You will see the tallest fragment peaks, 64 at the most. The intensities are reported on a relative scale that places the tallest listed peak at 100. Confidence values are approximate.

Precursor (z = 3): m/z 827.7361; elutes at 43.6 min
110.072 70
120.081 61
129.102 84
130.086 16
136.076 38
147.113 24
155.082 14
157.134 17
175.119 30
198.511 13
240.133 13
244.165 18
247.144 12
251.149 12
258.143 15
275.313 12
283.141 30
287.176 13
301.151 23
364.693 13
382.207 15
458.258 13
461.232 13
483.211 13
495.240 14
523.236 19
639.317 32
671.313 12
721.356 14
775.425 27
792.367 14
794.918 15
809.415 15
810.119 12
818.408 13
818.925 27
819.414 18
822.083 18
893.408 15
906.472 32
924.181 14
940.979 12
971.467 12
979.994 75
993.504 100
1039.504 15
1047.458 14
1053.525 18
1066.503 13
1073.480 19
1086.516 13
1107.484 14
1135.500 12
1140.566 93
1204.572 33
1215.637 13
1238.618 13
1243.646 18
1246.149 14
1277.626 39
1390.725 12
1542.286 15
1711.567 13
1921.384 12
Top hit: KSC(cam)FPEGSPTLHFSMGELSTIR (highly likely)
Modifications: carbamidomethylation on C3
Monoisotopic mass: 2480.1828 Da
Matched intensity: 49%
Neutral mass: 2480.186 Da
Stretches of unproven order: K1-C3, P5-S8, P9-T10, G16-I21
Fragment ions:
110.072  imm. H
120.081  imm. F
175.119  y1
251.149  internal LH
495.240  a4
523.236  b4
639.317  y11 2+
671.313  b12 2+
775.425  y7
794.918  y14 2+
906.472  y8
971.467  y18-NH3 2+
979.994  y18 2+
993.504  y9
1053.525  y19 2+
1073.480  b10-H2O
1140.566  y10
1204.572  b11
1277.626  y11
1390.725  y12

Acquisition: The sample: run type: standard. The experiment used HCD for fragmentation. The sample consists of synthetic peptides.